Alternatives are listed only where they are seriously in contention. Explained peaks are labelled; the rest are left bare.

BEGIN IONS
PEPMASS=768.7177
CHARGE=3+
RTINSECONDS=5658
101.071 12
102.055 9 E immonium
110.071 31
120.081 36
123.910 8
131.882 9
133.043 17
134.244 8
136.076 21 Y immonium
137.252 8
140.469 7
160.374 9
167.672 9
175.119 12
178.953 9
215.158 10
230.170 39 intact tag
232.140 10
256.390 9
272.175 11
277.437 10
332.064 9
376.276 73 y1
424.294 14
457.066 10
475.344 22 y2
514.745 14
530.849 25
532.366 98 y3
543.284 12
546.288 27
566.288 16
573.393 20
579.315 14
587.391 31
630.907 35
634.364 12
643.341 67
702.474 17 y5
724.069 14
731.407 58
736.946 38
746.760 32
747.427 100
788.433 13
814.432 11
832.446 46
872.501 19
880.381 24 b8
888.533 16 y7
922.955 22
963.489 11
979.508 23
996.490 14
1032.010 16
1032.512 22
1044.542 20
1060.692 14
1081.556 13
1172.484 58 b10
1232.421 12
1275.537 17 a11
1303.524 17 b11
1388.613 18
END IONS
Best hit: RTGYESGEYEMLGEGLGVK[TMT6plex] (0.90)
Modifications: a TMT 6/10/11-plex tag on K19; Calculated mass: 2303.1307 Da; Precursor mass error: +0.3 ppm; Matched intensity: 28%; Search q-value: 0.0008; From protein: Dynactin subunit 2 (DCTN2, A0ABI7YXV2); Protein's organism: Felis catus; Observed mass: 2303.131 Da; Residues whose order the peaks leave open: R1-E8, Y9-E10, G13-E14, G15-L16

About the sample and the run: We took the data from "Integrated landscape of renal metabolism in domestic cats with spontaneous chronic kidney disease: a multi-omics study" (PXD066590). The origin of the sample is Felis catus. The sample: material: kidney medulla. Enzyme used for proteolysis: trypsin. Instrument: Orbitrap Fusion Lumos.